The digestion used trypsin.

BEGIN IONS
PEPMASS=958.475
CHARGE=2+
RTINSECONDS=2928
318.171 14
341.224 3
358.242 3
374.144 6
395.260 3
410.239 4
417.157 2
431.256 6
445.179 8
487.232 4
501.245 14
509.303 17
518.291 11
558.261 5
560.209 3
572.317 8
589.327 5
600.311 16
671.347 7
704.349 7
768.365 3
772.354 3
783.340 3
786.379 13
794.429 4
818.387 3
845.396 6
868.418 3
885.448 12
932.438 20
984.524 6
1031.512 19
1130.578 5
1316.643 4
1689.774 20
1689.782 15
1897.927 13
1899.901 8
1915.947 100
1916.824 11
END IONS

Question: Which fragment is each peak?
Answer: {"y3+": 318.171, "y4+": 431.256, "y5+": 518.291, "y6+": 589.327, "y7+": 704.349, "y8+": 818.387, "y9+": 932.438, "y10+": 1031.512, "y11+": 1130.578, "y13+": 1316.643, "y16+": 1689.782, "y16++": 845.396, "b3+": 341.224, "b4+": 501.245, "b5+": 600.311, "b6+": 671.347, "b7+": 786.379, "b8+": 885.448, "b9+": 984.524, "b7-H2O+": 768.365, "b8-NH3+": 868.418, "a5+": 572.317, "parent+": 1915.947, "int(INC[Carbamidomethyl]V)": 487.232}

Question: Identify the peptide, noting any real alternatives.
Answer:
* LINC[Carbamidomethyl]VADVVNNDASINGK, confident, 99%

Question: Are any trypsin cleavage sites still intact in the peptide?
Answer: Zero.

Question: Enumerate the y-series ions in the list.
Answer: y3, y4, y5, y6, y7, y8, y9, y10, y11, y13 and y16.

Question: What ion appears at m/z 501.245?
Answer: The ion at m/z 501.245 is b4+, corresponding to the first 4 residues (LINC), charge 1+.

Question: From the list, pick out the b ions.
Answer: b3, b4, b5, b6, b7, b8 and b9.